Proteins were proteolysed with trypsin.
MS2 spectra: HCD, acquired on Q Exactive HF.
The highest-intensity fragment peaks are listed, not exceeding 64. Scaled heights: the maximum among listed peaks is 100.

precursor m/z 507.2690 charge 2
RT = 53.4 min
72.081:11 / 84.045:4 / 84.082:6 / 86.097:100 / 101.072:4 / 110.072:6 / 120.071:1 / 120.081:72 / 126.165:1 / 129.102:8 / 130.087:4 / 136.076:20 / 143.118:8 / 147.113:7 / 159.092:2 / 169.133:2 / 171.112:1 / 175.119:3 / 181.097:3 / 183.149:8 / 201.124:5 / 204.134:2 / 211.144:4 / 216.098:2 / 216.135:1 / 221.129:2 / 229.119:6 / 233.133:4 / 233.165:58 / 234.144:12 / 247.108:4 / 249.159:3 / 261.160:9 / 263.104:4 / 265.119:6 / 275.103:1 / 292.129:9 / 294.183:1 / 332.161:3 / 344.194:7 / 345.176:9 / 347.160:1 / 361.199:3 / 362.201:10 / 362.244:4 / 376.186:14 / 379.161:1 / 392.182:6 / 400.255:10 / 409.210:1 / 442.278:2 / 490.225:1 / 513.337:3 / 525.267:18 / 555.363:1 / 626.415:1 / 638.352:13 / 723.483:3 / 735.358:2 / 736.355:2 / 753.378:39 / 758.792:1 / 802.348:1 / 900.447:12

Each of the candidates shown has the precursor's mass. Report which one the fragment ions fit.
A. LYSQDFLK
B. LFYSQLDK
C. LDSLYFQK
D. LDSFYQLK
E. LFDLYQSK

Choose E, LFDLYQSK. Matching b and y ions: 2 for A, 4 for B, 3 for C, 3 for D and 9 for E.

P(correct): 99%
What each peak is:
mz,ion
86.10,imm L/I
120.08,imm F
233.17,a2+
753.38,y6+
136.08,imm Y
525.27,y4+
376.19,b3+
638.35,y5+
234.14,y2+
900.45,y7+
362.20,y3+
345.18,y3-NH3+
261.16,b2+
292.13,internal-YQ
129.10,y1-H2O+
344.19,y3-H2O+
147.11,y1+
392.18,internal-DLY
84.08,imm K-NH3
229.12,internal-DL
201.12,internal-DL-CO
263.10,internal-FD
101.07,imm Q
130.09,y1-NH3+
84.05,imm Q-NH3
736.36,y6-NH3+
216.10,internal-QS
379.16,internal-YQS
216.14,y2-H2O+